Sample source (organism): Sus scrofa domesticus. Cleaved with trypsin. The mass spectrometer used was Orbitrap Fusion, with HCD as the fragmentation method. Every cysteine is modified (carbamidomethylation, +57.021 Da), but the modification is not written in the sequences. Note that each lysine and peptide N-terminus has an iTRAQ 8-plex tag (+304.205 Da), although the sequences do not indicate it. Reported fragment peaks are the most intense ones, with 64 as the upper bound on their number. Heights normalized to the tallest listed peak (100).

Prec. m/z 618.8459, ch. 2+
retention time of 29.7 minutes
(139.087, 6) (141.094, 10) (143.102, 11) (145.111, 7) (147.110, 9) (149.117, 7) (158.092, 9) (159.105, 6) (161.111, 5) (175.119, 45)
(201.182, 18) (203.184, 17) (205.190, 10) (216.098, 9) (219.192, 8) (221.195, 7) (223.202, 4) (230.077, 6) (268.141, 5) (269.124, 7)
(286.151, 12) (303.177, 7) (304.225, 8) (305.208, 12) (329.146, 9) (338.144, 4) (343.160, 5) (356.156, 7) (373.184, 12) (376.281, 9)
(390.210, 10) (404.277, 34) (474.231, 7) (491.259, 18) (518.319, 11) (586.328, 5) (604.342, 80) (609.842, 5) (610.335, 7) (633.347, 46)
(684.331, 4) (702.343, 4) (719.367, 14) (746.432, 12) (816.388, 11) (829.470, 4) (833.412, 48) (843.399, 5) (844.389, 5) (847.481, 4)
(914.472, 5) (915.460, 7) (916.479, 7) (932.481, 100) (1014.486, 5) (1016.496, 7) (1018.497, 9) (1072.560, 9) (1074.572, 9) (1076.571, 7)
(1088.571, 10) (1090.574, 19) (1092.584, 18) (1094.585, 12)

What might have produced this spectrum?
VNDLTSQR (confident)

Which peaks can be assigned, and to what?
158.092	y1-17
175.119	y1
216.098	internal-SQ
230.077	internal-ND
286.151	y2-17
303.177	y2
343.160	internal-NDL
373.184	y3-17
376.281	a1
390.210	y3
404.277	b1
474.231	y4-17
491.259	y4
518.319	b2
586.328	y5-18
604.342	y5
609.842	parent-18^2
610.335	parent-17^2
633.347	b3
702.343	y6-17
719.367	y6
746.432	b4
816.388	y7-17
829.470	b5-18
833.412	y7
847.481	b5

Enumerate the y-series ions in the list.
y1, y2, y3, y4, y5, y6 and y7.

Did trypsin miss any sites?
None were missed.

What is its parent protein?
Myosin-7 (MYH7, P79293), residues 1270 to 1277 (other genes whose proteins hold it: 15).

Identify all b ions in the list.
b1, b2, b3, b4 and b5.